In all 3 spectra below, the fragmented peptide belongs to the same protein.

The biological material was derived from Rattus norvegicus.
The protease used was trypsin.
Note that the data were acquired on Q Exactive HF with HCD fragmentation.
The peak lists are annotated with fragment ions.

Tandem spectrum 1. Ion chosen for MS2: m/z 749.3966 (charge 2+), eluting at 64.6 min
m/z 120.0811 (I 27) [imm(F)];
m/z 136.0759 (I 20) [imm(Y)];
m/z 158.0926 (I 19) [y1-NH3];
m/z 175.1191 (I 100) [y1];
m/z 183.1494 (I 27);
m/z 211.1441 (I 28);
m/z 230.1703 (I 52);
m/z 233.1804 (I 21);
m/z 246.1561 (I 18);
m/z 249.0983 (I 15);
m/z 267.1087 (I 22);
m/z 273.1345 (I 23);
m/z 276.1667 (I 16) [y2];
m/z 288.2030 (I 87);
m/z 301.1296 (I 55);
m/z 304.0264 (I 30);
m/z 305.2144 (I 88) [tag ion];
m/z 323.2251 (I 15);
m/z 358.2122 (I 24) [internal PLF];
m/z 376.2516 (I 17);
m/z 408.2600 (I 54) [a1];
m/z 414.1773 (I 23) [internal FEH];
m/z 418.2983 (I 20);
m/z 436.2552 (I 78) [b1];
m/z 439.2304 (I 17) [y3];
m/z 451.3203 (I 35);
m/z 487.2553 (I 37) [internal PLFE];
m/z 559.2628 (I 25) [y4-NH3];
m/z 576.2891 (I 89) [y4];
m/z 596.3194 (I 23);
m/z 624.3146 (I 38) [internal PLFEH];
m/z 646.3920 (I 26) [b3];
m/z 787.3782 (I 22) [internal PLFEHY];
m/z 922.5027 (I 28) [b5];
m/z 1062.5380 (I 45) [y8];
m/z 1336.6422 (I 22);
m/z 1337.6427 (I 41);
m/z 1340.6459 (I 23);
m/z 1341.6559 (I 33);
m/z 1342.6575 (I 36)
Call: [TMTpro]-MPLFEHYTR
Estimated confidence: very high, 99%

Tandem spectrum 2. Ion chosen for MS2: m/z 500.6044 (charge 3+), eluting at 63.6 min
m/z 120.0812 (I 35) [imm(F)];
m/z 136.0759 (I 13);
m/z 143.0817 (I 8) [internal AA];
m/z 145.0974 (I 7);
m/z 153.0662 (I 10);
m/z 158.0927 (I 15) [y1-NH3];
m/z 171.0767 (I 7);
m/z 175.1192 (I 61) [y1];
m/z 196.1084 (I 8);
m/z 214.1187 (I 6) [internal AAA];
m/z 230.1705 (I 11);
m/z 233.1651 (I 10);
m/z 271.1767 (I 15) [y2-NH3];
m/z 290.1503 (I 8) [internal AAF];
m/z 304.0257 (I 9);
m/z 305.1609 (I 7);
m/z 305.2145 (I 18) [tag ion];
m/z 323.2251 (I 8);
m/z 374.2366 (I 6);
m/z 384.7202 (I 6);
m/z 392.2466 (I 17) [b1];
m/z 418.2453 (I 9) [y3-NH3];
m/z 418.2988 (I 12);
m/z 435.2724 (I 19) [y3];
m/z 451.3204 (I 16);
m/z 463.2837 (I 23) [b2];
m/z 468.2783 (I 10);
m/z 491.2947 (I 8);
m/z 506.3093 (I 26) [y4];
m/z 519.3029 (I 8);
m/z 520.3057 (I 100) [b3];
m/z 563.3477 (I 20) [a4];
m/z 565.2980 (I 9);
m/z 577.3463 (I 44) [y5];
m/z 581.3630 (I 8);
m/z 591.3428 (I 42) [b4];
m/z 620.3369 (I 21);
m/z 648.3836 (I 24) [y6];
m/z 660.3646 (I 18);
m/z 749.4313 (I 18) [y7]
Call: [TMTpro]-SAGAC[Carbamidomethyl]TAAAFLR
Estimated confidence: very high, 99%

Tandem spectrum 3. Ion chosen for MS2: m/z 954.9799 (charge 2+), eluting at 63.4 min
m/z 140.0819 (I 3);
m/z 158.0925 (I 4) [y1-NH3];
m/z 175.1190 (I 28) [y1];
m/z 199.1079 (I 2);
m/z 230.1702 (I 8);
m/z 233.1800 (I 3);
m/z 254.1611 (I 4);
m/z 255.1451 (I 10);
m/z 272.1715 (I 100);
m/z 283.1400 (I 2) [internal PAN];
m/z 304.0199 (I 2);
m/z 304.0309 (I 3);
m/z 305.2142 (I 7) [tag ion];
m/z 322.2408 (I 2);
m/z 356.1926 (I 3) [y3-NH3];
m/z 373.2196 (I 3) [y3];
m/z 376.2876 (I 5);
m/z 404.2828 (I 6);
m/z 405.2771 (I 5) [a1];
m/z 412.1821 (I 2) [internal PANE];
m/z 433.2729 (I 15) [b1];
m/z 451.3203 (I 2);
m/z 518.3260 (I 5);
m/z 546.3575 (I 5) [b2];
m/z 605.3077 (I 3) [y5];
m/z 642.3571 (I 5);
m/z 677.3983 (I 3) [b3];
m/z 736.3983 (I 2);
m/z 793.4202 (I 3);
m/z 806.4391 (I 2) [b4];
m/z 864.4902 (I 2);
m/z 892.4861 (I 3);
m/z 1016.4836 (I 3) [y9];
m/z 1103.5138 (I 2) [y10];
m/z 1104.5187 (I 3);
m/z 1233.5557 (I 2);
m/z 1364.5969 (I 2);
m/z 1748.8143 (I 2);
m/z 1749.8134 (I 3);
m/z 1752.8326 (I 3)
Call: [TMTpro]-QLMESPANEMTPTR
Estimated confidence: high, 95%

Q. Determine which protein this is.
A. Cytosol aminopeptidase (Lap3, Q68FS4).

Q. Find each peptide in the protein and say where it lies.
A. QLMESPANEMTPTR (201-214), MPLFEHYTR (432-440), SAGACTAAAFLR (458-469).

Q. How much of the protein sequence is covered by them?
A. 35 of 519 amino acid residues (7%).